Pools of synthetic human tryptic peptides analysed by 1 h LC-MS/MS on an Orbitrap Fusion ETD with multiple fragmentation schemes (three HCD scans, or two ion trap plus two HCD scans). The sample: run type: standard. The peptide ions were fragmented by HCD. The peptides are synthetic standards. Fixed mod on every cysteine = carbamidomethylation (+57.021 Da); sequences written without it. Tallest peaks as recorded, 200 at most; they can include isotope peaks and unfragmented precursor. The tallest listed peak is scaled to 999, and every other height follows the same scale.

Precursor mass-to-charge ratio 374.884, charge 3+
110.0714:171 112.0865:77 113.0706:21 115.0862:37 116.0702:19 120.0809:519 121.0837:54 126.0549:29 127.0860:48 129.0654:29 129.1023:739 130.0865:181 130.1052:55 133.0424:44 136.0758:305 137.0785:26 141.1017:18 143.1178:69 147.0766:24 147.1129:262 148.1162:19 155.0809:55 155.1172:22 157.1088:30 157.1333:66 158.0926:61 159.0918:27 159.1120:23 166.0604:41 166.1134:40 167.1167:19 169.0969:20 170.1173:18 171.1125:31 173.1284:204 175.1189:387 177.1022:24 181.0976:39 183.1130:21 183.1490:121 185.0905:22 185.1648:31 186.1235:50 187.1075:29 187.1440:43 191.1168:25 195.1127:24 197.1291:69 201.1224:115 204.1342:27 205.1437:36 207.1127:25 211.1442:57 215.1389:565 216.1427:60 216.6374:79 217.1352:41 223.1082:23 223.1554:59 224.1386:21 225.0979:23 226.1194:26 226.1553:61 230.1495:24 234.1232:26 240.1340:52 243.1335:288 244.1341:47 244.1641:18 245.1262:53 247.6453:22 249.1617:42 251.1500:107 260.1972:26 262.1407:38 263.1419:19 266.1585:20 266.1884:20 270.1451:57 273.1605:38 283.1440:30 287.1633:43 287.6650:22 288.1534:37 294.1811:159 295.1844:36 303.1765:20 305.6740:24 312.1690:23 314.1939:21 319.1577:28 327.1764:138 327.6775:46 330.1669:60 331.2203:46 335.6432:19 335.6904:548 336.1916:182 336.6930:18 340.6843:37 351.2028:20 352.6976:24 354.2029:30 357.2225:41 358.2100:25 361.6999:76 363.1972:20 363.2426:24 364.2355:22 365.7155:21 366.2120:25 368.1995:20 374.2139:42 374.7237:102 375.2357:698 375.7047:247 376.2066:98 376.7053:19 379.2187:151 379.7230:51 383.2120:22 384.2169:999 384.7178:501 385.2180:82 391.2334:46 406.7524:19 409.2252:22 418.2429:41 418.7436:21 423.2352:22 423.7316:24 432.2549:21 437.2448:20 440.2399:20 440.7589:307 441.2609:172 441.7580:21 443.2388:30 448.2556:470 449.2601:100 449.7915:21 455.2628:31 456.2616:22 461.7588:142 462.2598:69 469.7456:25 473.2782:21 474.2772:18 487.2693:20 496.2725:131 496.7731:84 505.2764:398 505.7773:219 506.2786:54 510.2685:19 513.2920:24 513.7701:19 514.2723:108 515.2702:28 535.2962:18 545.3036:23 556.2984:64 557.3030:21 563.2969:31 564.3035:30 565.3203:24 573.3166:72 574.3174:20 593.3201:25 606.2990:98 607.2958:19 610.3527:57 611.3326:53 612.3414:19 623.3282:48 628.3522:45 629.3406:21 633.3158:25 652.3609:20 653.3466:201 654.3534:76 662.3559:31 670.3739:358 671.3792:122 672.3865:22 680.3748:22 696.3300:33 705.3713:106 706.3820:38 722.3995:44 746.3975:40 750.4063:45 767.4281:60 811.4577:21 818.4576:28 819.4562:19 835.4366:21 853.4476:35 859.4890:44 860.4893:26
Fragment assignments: y1 +R 175.1189; y2 +Q 303.1765; y5 +GGR 573.3166; y5++ 287.1633; y6 +P 670.3739; y6++ 335.6904; y7 +P 767.4281; y7++ 384.2169; y8++ +L 440.7589; y9++ +E 505.2764; b2 +LE 243.1335; y1-H2O 157.1088; y1-NH3 158.0926; y5-NH3 556.2984; y6-NH3 653.3466; y6-NH3++ 327.1764; y7-NH3 750.4063; y9-H2O++ 496.2725; a2 215.1389; int. PG-CO 127.0860; int. PG 155.0809; int. PP-CO 167.1167; int. LP-CO 183.1490; int. PP 195.1127; int. LP 211.1442; imm. R-NH3 112.0865; a2 isotope 216.1427; b2 isotope 244.1341; y5++ isotope 287.6650; y6-NH3++ isotope 327.6775; y6++ isotope 336.1916; y6++ 2nd isotope 336.6930; y7++ isotope 384.7178; y7++ 2nd isotope 385.2180; y8++ isotope 441.2609; y9-H2O++ isotope 496.7731; y9++ isotope 505.7773; y9++ 2nd isotope 506.2786; y5-NH3 isotope 557.3030; y5 isotope 574.3174; y6-NH3 isotope 654.3534; y6 isotope 671.3792; y6 2nd isotope 672.3865
First choice: LELPPGGRQR
Confidence: 0.99
Other candidates: n/a
Theoretical neutral mass: 1121.6305 Da | Share of listed intensity explained: 42% | Cleavages seen: 7 of 9 | Measured neutral mass: 1121.630 Da | Order not shown by the fragments: G6-R8